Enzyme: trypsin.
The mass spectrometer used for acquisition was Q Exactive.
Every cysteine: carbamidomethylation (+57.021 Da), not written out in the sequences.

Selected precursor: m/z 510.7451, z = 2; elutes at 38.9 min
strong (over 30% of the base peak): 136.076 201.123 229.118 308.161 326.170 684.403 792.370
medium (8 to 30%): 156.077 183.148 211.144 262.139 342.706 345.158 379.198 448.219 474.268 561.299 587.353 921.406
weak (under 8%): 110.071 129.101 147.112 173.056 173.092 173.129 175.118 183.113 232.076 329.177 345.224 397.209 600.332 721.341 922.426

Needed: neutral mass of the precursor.
By the relation M = (m/z − 1.00728) × 2, M is 1019.476 Da.

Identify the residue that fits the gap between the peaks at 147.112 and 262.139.
Spacing 115.027 -> aspartate (D), residue mass 115.027.

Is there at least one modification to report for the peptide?
No, none to report.

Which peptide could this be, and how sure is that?
1. VEACLWDK, 0.99

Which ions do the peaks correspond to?
147.112 y(1), 262.139 y(2), 448.219 y(3), 561.299 y(4), 721.341 y(5), 792.370 y(6), 921.406 y(7), 229.118 b(2), 129.101 y(1)-H2O, 201.123 a(2), 345.158 internal ACL
Probable second peptide in the scan: GDYPLEAVR (2+, m/z 510.26): 173.056 b(2), 175.118 y(1), 345.224 y(3), 474.268 y(4), 587.353 y(5), 684.403 y(6)